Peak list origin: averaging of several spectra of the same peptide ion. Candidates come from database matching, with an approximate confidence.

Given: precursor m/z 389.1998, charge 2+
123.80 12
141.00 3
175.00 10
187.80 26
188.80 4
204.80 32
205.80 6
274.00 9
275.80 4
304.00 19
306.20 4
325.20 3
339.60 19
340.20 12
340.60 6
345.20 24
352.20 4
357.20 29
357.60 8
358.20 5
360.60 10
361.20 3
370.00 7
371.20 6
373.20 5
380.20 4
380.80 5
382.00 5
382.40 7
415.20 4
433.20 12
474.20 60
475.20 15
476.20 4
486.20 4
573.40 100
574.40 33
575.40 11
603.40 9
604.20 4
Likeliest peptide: GM[Oxidation]VEAVR
Chance of being right: 0.99
Modified residues: oxidation on M2
Intensity explained: 63%
Bonds covered: 6 of 6
Residues whose order the peaks leave open: none
Fragment ions:
175.00 → y(1)
274.00 → y(2)
345.20 → y(3)
474.20 → y(4)
573.40 → y(5)
360.60 → y(6)(2+)
204.80 → b(2)
304.00 → b(3)
433.20 → b(4)
603.40 → b(6)
415.20 → b(4)-H2O
486.20 → b(5)-H2O
380.20 → prec-H2O(2+)
475.20 → y(4) M+1
574.40 → y(5) M+1

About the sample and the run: The origin of the sample is Danio rerio. The fragmentation method was CID. MS2 resolution: low (0.5 m/z tolerance).